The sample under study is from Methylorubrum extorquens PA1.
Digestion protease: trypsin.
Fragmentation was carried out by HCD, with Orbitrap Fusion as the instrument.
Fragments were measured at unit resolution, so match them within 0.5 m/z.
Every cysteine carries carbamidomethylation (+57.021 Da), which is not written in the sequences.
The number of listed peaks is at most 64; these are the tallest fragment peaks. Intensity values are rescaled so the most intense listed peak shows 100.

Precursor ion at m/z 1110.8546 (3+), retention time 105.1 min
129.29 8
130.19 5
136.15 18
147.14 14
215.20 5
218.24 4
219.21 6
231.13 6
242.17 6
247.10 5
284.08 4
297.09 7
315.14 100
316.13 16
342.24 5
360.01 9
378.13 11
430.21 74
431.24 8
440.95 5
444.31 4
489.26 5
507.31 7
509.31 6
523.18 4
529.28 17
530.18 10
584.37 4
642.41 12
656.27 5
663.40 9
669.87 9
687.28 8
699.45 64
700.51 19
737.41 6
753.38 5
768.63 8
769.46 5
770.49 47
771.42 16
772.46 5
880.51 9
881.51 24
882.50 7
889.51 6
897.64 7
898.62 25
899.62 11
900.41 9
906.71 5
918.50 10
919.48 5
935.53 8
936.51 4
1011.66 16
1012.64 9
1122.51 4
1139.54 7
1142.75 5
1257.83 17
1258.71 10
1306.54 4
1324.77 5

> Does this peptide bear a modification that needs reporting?
No.

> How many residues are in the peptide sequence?
Peptide length = 31 residues.

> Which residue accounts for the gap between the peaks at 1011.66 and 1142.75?
The separation is 131.09, consistent with methionine (M) at residue mass 131.04.

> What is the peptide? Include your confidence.
ITDNGGETFGFNAQTEEYVDMIQAGIVDPAK, very strong

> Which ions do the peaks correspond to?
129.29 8 ?
130.19 5 ?
136.15 18 imm. Y
147.14 14 y1
215.20 5 b2
218.24 4 y2
219.21 6 ?
231.13 6 ?
242.17 6 ?
247.10 5 ?
284.08 4 ?
297.09 7 ?
315.14 100 y3
316.13 16 ?
342.24 5 ?
360.01 9 ?
378.13 11 ?
430.21 74 y4
431.24 8 y4 M+1
440.95 5 ?
444.31 4 b4
489.26 5 ?
507.31 7 ?
509.31 6 ?
523.18 4 ?
529.28 17 y5
530.18 10 ?
584.37 4 ?
642.41 12 y6
656.27 5 ?
663.40 9 ?
669.87 9 ?
687.28 8 b7
699.45 64 y7
700.51 19 y7 M+1
737.41 6 ?
753.38 5 y8-NH3
768.63 8 b15-H2O++
769.46 5 ?
770.49 47 y8
771.42 16 y8 M+1
772.46 5 ?
880.51 9 y9-H2O or y16-H2O++
881.51 24 y9-NH3
882.50 7 y9-NH3 M+1
889.51 6 y16++
897.64 7 ?
898.62 25 y9
899.62 11 y9 M+1
900.41 9 ?
906.71 5 ?
918.50 10 b9-NH3
919.48 5 b9-NH3 M+1
935.53 8 b9
936.51 4 b9 M+1
1011.66 16 y10
1012.64 9 y10 M+1
1122.51 4 b11-NH3
1139.54 7 b11
1142.75 5 y11
1257.83 17 y12
1258.71 10 y12 M+1
1306.54 4 b13-H2O
1324.77 5 ?

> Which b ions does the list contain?
b2, b4, b7, b9 and b11.

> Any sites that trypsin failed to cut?
None were missed.

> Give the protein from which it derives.
Chaperonin GroEL (groEL, A0A1S1NYT7), residues 469 to 499 (not unique: other genes encoding it, 1).